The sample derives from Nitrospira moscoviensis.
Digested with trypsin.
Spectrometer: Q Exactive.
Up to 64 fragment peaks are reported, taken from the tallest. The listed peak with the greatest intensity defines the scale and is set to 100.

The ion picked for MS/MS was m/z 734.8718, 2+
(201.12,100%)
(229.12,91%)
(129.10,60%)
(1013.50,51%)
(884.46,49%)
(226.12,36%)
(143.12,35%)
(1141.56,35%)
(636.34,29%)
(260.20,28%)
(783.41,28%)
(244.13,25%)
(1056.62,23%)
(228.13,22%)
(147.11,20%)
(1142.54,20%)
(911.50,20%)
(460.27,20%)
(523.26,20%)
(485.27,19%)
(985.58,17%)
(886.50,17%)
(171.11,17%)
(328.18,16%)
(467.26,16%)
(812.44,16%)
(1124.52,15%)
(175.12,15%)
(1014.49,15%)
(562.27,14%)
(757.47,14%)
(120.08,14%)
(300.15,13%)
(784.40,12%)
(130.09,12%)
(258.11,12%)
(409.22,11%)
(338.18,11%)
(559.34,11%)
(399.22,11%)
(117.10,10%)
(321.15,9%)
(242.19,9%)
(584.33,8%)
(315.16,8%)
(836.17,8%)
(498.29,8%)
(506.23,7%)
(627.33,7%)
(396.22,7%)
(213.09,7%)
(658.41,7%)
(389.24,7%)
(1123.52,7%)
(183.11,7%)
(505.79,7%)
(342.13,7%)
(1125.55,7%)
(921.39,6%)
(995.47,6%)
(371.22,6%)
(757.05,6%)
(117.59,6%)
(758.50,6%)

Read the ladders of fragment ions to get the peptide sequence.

The precursor ion (m/z 734.8718, charge 2+) has a neutral mass of 1467.729 Da.

y series read C-terminus first; origin at water plus a proton (19.018):
y1 175.12: +156.10 = R
y2 338.18: +163.06 = Y
y3 409.22: +71.04 = A
y4 523.26: +114.04 = N
y5 636.34: +113.08 = L/I
y6 783.41: +147.07 = F
y7 884.46: +101.05 = T
y8 1013.50: +129.04 = E
y9 1141.56: +128.06 = Q
From the last y ion to the intact peptide (MH+): 327.18 = an open gap

In the b series, reading runs from the N-terminus and begins at a proton (1.007):
b2 229.12: +228.11 = maybe D + L/I, or E + V, or M + P; order not shown
b3 328.18: +99.06 = V

Reading, N- to C-terminus: [228.11 Da]VQETFLNAYR (unresolved stretches are given as masses). Leu and Ile weigh the same, so both are written L.

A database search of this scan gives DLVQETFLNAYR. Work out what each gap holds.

Gap 228.11 -> DL (228.111)
The whole peptide comes to 1467.736 Da, against 1467.729 measured.

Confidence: 0.99
What each peak is:
175.12 → y1
338.18 → y2
409.22 → y3
523.26 → y4
636.34 → y5
783.41 → y6
884.46 → y7
1013.50 → y8
1141.56 → y9
229.12 → b2
328.18 → b3
321.15 → y2-NH3
506.23 → y4-NH3
1124.52 → y9-NH3
562.27 → y9-H2O++
201.12 → a2
228.13 → internal VQ
258.11 → internal QE
120.08 → imm(F)
Probable second peptide in the scan: GIDKAVEVVVAELK, 2+, precursor 735.43. Ions: y1 147.11, b2 171.11, y2 260.20, y3 389.24, y4 460.27, b5 485.27, y5 559.34, b6 584.33, y6 658.41, y7 757.47, b8 812.44, y10 1056.62